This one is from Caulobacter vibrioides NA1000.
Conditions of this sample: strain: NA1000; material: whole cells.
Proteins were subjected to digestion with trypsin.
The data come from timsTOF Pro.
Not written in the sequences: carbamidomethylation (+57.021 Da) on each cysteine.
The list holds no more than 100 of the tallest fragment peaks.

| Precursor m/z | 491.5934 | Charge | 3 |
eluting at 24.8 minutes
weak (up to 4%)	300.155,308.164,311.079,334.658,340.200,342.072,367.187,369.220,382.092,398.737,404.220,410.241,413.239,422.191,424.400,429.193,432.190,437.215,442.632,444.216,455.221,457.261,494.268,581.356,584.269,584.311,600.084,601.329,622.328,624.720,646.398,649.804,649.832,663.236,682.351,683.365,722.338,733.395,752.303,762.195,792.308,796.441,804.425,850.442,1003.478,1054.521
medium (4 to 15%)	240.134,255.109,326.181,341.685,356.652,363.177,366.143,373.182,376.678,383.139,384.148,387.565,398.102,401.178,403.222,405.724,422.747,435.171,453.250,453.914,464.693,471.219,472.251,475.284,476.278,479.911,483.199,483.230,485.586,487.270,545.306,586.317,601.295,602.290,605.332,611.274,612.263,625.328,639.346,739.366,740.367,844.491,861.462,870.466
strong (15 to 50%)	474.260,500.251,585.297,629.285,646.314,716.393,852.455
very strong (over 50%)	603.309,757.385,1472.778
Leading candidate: DREVEKIEALDR, 99%
Elemental formula: C61H105N19O23 | Calculated mass: 1471.7631 Da | Explained intensity: 61% | Backbone bonds with an ion: 9 of 11 | From protein: Two-component response regulator kdpE (kdpE, A0A0H3C8M3) | Residues: 86-97 | Observed mass: 1471.758 Da | Order not shown by the fragments: A9-D11
Explained peaks: 474.260 = y4; 603.309 = y5; 716.393 = y6; 844.491 = y7; 422.747 = y7^2+; 487.270 = y8^2+; 601.329 = y10^2+; 453.250 = y11^3+; 401.178 = b3; 500.251 = b4; 629.285 = b5; 757.385 = b6; 870.466 = b7; 649.832 = b11^2+; 585.297 = y5-H2O; 255.109 = b2-NH3; 384.148 = b3-NH3; 611.274 = b5-H2O; 612.263 = b5-NH3; 739.366 = b6-H2O; 740.367 = b6-NH3; 852.455 = b7-H2O; 373.182 = a3; 472.251 = a4; 601.295 = a5; 485.586 = prec-H2O^3+; 1472.778 = prec; 300.155 = int(ALD)